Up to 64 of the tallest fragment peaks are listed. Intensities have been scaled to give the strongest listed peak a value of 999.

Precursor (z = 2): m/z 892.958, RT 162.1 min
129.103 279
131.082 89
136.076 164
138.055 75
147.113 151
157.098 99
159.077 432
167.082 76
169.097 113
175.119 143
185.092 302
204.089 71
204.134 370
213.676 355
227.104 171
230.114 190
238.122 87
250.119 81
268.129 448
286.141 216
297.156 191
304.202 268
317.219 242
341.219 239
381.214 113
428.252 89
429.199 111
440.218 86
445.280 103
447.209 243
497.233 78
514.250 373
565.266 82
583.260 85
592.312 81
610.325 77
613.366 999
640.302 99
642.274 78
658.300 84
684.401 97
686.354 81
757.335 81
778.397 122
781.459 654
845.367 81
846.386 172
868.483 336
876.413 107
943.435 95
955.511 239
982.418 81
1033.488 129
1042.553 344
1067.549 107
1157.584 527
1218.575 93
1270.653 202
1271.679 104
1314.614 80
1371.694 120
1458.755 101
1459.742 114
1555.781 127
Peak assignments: [(147.11, "y1 +K"), (204.13, "y2 +G"), (317.22, "y3 +L"), (445.28, "y4 +Q"), (613.37, "y6 +PA"), (684.40, "y7 +A"), (781.46, "y8 +P"), (868.48, "y9 +S"), (955.51, "y10 +S"), (1042.55, "y11 +S"), (1157.58, "y12 +D"), (1270.65, "y13 +L"), (1371.69, "y14 +T"), (686.35, "y14^2"), (1458.76, "y15 +S"), (1555.78, "y16 +P"), (778.40, "y16^2"), (159.08, "b2 +SA"), (230.11, "b3 +A"), (129.10, "y1-H2O"), (428.25, "y4-NH3"), (497.23, "b6-H2O"), (610.33, "b7-H2O"), (131.08, "a2"), (157.10, "PS-CO internal"), (167.08, "PS-H2O internal"), (169.10, "AP internal"), (185.09, "PS internal"), (268.13, "PST-H2O internal"), (286.14, "PST internal"), (297.16, "PAQ internal"), (514.25, "PSTLD internal")]
Top candidate: SAAPSTLDSSSPAPAQLGK [very strong]
Modifications: none
Chemical formula: C75H125N21O29
Intensity explained: 67%
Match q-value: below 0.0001
Source protein: Serotransferrin (TF, A0A8I3WEV9)

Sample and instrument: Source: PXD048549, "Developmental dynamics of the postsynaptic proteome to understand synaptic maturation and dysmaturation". The study's record names Callithrix jacchus and Mus musculus. Conditions of this sample: health: normal; time: adult; extract: postsynaptic density fraction. Digestion was done with trypsin. The instrument was Q Exactive HF-X, and the fragmentation method was HCD.